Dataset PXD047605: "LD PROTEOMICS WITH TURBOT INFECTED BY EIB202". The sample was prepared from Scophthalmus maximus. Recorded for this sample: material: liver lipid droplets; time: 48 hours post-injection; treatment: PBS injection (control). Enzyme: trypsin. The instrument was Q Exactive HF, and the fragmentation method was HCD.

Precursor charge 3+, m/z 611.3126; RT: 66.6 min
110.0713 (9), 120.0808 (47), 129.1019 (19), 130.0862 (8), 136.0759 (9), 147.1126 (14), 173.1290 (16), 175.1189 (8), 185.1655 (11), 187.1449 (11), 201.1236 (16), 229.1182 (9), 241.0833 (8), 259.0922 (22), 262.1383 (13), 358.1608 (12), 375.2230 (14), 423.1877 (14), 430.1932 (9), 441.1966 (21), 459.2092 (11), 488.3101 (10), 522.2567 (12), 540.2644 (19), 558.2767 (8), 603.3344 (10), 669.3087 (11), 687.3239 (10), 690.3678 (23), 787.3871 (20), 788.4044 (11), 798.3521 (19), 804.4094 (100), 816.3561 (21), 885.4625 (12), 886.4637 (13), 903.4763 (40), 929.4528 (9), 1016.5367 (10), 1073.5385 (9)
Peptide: EEVTVEELVNSDLLDK
Match probability: 99%
Chemical formula: C78H130N18O32 | Precursor error: +3.3 ppm | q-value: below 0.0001 | Neutral mass: 1830.916 Da
Matched peaks:
147.1126	y1
262.1383	y2
375.2230	y3
488.3101	y4
603.3344	y5
690.3678	y6
804.4094	y7
903.4763	y8
259.0922	b2
358.1608	b3
459.2092	b4
558.2767	b5
687.3239	b6
816.3561	b7
929.4528	b8
129.1019	y1-H2O
130.0862	y1-NH3
787.3871	y7-NH3
885.4625	y8-H2O
241.0833	b2-H2O
441.1966	b4-H2O
540.2644	b5-H2O
669.3087	b6-H2O
798.3521	b7-H2O
173.1290	int VT-CO
201.1236	int VT
229.1182	int EV
430.1932	int NSDL
886.4637	y8-H2O iso1